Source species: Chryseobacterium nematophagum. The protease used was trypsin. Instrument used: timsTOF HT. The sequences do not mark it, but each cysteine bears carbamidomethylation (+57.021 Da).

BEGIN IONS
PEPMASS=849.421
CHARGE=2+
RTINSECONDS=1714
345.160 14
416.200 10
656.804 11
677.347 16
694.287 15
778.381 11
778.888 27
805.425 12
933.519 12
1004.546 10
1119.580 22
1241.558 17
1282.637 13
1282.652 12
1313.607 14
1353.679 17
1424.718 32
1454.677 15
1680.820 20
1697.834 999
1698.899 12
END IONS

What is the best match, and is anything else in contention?
AAMAAYDAKNYAAAAPK
How sure: 99%
Close rivals: none found

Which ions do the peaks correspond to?
b4 345.160 | b5 416.200 | b13^2+ 656.804 | y13^2+ 677.347 | b7 694.287 | y15^2+ 778.381 | y8 805.425 | y9 933.519 | y10 1004.546 | y11 1119.580 | b12 1241.558 | y12 1282.637 | y13 1353.679 | y14 1424.718 | b15 1454.677 | parent 1697.834

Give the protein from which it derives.
Uncharacterized protein (D1632_11715, A0A3M7L8K2), residues 33 to 49; it is shared, with other genes numbering 1.